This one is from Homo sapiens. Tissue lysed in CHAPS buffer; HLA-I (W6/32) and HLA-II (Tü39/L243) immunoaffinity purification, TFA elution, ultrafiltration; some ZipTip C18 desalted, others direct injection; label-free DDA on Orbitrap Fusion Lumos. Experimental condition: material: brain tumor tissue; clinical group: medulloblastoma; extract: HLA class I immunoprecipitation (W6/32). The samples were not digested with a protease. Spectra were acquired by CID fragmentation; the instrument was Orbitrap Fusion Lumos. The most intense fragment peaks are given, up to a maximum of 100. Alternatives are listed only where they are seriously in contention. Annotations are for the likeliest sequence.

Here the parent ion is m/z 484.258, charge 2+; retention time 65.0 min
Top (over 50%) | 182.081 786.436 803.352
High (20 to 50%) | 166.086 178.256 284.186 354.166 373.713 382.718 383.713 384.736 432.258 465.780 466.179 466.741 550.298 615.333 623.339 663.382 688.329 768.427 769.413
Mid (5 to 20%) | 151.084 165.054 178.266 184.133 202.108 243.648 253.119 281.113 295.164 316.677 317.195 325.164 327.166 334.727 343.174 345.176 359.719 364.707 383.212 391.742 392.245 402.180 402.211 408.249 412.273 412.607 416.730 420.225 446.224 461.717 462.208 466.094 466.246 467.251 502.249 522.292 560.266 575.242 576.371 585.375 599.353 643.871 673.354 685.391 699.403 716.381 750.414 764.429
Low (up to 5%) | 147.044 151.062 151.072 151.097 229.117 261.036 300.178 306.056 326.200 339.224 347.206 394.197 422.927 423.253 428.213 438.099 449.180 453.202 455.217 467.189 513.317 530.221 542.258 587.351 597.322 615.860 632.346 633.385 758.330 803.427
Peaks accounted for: [(182.081, "y1 +Y"), (295.164, "y2 +L"), (408.249, "y3 +L"), (522.292, "y4 +N"), (623.339, "y5 +T"), (345.176, "b4"), (446.224, "b5 +T"), (560.266, "b6 +N"), (673.354, "b7 +L"), (786.436, "b8 +L"), (327.166, "b4-18"), (428.213, "b5-18"), (542.258, "b6-18"), (768.427, "b8-18"), (769.413, "b8-17")]
Possible identities:
  GTSVTNLLY	99%
Mods: none | Elemental formula: C43H70N10O15 | Matched intensity: 26% | Source protein: Very large A-kinase anchor protein (CRYBG3, Q68DQ2) | Measured neutral mass: 966.501 Da